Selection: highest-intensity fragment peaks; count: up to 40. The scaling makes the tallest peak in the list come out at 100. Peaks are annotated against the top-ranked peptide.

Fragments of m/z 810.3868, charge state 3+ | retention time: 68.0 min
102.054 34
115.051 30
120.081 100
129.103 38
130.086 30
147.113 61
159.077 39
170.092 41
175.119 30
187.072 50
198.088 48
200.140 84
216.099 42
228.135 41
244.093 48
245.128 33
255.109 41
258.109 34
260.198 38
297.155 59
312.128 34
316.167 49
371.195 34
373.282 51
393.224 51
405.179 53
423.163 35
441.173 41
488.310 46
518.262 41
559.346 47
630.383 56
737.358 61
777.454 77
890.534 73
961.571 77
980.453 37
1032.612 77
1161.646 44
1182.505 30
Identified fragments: 120.081 immonium F | 200.140 a2 | 737.358 y7 | 297.155 b3-H2O | 393.224 y3 | 316.167 int. PFA | 244.093 int. GGE | 228.135 b2 | 980.453 y10 | 102.054 immonium E | 258.109 int. EGA | 1182.505 y12 | 175.119 y1
Leading candidate: NISVPFAVNSAFSDGGEGATDFAR - strong
Calculated mass: 2428.1295 Da | Bond coverage: 6 of 23 | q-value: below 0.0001 | Observed mass: 2428.139 Da
Another precursor seems to contribute: GGTGGEEAALFAADLLK, charge 2, m/z 810.42; its peaks: 115.051 b2 | 147.113 y1 | 216.099 b3 | 260.198 y2 | 373.282 y3 | 488.310 y4 | 559.346 y5 | 630.383 y6 | 777.454 y7 | 890.534 y8 | 961.571 y9 | 1032.612 y10

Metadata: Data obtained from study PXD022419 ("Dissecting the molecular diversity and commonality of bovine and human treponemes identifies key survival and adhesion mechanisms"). Conditions of this sample: material: cell pellet. Cleavage enzyme: trypsin. Spectra from Q Exactive.